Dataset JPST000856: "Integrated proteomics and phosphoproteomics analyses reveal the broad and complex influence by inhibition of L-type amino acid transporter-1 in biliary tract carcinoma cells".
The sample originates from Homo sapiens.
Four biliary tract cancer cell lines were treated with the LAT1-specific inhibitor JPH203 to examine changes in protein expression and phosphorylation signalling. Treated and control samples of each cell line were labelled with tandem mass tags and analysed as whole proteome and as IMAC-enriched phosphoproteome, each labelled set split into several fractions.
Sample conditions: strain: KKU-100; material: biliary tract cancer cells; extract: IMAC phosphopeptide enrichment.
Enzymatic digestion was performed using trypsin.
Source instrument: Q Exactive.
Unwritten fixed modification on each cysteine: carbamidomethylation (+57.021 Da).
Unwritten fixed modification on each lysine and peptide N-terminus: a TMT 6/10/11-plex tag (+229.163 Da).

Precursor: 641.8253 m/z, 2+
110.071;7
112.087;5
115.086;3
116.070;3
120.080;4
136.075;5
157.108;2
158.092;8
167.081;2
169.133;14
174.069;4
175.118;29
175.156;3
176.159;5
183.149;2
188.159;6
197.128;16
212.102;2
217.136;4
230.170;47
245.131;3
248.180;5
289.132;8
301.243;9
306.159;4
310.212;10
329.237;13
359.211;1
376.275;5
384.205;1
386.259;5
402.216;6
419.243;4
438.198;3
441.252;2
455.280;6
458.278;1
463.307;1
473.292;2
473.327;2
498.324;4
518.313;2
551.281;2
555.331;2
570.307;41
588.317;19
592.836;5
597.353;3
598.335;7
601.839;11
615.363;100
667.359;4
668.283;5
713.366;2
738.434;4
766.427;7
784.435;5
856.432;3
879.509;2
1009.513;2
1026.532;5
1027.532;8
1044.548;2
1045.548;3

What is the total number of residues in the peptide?
9 residues.

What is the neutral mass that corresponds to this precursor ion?
By the relation M = (m/z − 1.00728) × 2, M is 1281.636 Da.

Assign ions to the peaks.
- 175.118: y(1)
- 306.159: y(2)
- 419.243: y(3)
- 518.313: y(4)
- 615.363: y(5)
- 329.237: b(1)
- 386.259: b(2)
- 668.283: b(4)
- 157.108: y(1)-H2O
- 158.092: y(1)-NH3
- 289.132: y(2)-NH3
- 402.216: y(3)-NH3
- 598.335: y(5)-NH3
- 713.366: y(6)-NH3
- 856.432: y(8)-H3PO4
- 455.280: b(3)-H3PO4
- 570.307: b(4)-H3PO4
- 667.359: b(5)-H3PO4
- 766.427: b(6)-H3PO4
- 879.509: b(7)-H3PO4
- 301.243: a(1)
- 592.836: p-H3PO4²⁺
- 169.133: internal-PV-CO
- 197.128: internal-PV
- 217.136: internal-LM-CO
- 245.131: internal-LM
- 310.212: internal-PVL
- 441.252: internal-PVLM
- 112.087: imm. R-NH3
- 230.170: whole tag

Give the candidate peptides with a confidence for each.
VGS(ph)DPVLMR (confidence 99%)

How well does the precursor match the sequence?
Since the calculated m/z is 641.8250, the error works out to +0.4 ppm.

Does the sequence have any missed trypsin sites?
Zero missed sites.

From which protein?
E3 ubiquitin-protein ligase CBL-B (CBLB, Q13191), residues 632 to 640.